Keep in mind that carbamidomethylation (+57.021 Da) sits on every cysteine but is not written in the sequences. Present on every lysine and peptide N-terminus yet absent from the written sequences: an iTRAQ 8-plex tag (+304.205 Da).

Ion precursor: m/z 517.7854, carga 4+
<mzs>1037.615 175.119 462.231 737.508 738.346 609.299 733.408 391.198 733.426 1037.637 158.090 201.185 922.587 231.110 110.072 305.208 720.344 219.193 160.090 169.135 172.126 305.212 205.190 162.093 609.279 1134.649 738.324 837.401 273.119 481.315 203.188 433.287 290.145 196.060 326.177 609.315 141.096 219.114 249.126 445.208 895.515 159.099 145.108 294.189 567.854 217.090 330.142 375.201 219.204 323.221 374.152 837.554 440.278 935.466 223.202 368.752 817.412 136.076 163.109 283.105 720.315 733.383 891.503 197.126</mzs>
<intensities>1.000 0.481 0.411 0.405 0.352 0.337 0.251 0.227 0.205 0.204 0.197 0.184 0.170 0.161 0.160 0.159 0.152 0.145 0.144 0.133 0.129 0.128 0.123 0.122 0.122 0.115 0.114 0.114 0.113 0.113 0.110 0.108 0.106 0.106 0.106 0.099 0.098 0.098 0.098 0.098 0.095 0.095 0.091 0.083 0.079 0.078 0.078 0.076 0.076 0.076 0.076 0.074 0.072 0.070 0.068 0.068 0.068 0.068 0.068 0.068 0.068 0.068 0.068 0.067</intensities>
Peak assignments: 158.090 [y1-NH3], 169.135 [internal-PV-CO], 175.119 [y1], 197.126 [internal-PV], 219.114 [internal-FA], 273.119 [y2-NH3], 290.145 [y2], 305.212 [intact tag], 391.198 [y3], 433.287 [b2++], 445.208 [y4-NH3], 462.231 [y4], 609.299 [y5], 720.344 [y6-H2O], 737.508 [b1], 738.346 [y6], 837.401 [y7], 922.587 [b3], 1037.615 [b4]
Leading candidate: KQGDPPVEFATDR
Confidence: 0.99
Not ruled out: -
Monoisotopic mass: 2067.1210 Da | Matched intensity: 49% | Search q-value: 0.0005 | From protein: Phosphoinositide phospholipase C (PLCG2, A0ABI7WHM1) | Residues: 957-969 | Residues whose order the peaks leave open: none

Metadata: Sample origin: Felis catus. Sample details: time: 7 days post-infection. The proteins were cleaved with trypsin. These spectra were measured on TripleTOF 5600.